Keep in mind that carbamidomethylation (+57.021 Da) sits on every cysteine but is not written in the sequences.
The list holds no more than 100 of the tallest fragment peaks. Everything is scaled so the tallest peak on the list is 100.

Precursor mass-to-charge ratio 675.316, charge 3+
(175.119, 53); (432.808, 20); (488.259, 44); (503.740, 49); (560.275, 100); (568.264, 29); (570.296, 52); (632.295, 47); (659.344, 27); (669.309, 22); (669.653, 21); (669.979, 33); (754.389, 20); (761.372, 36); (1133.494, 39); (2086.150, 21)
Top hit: (carb)-ERPVATGHDEQSWAQNR, 0.30
Observed mass: 2022.926 Da
Marked peaks: {"y(1)": 175.12, "y(4)": 488.26, "y(6)": 761.37, "y(9)": 1133.49, "b(7)": 754.39, "b(9)++": 503.74, "b(10)++": 568.26, "b(11)++": 632.30, "prec-H2O+++": 669.31, "prec-NH3+++": 669.65, "prec-NH3+++ isotope": 669.98}

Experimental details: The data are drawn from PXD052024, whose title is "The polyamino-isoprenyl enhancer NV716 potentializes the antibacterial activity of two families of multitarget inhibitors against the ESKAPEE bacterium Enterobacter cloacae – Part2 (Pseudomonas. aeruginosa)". The biological source of the sample is Pseudomonas aeruginosa BWHPSA046. Conditions of this sample: strain: PAO1; material: total cell lysate; extract: streptavidin enrichment of desthiobiotin-clicked proteins. Digestion: trypsin. Acquisition instrument: Q Exactive Plus. Fragments with a clear isotope pattern were recalculated as singly charged ions.